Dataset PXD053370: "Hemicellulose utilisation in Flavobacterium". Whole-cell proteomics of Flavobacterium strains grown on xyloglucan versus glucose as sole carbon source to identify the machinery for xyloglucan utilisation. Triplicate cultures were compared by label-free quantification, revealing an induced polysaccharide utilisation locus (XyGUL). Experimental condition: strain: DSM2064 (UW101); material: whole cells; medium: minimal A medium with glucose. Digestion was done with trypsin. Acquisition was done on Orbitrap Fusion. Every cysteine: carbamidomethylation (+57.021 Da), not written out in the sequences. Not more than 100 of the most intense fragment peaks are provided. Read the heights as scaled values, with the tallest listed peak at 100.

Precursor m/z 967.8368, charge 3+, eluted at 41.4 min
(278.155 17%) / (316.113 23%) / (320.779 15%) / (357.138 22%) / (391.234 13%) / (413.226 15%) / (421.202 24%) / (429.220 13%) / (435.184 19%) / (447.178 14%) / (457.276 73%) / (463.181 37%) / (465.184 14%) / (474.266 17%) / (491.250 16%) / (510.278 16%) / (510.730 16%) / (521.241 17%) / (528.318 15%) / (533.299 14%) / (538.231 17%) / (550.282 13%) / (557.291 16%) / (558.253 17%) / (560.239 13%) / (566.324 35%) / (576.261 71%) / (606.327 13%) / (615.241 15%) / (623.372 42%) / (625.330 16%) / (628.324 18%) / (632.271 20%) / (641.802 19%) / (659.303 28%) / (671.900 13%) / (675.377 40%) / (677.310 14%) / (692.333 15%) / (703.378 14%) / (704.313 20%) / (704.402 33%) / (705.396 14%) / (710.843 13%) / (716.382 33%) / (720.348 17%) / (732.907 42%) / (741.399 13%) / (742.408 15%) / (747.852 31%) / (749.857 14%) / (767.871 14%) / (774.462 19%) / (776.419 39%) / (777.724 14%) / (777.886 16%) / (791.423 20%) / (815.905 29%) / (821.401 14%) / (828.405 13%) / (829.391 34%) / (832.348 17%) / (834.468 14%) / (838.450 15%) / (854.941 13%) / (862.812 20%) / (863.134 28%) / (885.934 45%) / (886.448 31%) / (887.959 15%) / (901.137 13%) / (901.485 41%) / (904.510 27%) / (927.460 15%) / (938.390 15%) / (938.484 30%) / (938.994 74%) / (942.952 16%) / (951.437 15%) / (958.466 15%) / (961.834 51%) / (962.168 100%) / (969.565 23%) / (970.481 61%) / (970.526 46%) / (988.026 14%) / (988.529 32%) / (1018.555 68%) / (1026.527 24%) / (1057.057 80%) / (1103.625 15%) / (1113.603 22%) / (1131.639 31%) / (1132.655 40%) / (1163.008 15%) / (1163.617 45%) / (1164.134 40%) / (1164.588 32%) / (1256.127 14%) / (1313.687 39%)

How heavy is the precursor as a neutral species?
From (m/z − 1.00728) × 3 we get 2900.489 Da.

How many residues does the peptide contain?
Number of residues: 26.

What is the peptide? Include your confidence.
EADFITLHVPAQDGYIIGEKELAIMK, confident, 99%

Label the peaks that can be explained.
278.155: y2
316.113: b3
391.234: y3
435.184: a4
463.181: b4
558.253: b5-18
566.324: y10(2+)
576.261: b5
659.303: b6-18
677.310: b6
704.402: y6
710.843: b13-17(2+)
732.907: y13(2+)
747.852: b14(2+)
829.391: b15(2+)
885.934: b16(2+)
901.137: y24(3+)
927.460: b8
938.484: y17(2+)
961.834: prec-18(3+)
962.168: prec-17(3+)
988.026: y18(2+)
1018.555: y9
1026.527: b9
1131.639: y10
1163.617: y21(2+)
1256.127: b23(2+)